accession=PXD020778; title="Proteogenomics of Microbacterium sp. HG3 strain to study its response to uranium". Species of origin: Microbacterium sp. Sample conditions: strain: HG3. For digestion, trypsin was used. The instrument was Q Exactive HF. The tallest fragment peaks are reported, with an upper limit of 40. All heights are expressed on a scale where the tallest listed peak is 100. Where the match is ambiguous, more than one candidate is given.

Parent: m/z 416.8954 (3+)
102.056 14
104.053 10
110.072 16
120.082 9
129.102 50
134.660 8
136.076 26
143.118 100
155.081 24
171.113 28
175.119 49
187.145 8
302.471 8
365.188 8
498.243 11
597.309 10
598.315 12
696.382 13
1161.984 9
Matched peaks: a2 143.118, y1 175.119, b2 171.113, PG internal 155.081, immonium H 110.072, immonium E 102.056, y6 696.382, y4 498.243, y5 597.309
Shortlist:
1) GIEPGVVVGEHR (0.90)
Modified residues: none
Molecular formula: C54H89N17O17
Theoretical neutral mass: 1247.6622 Da
Share of listed intensity explained: 64%
Bonds covered: 5 of 11
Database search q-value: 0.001
Precursor neutral mass: 1247.664 Da
Order not fixed by the main ion series: G1-I2, E3-V6, G9-H11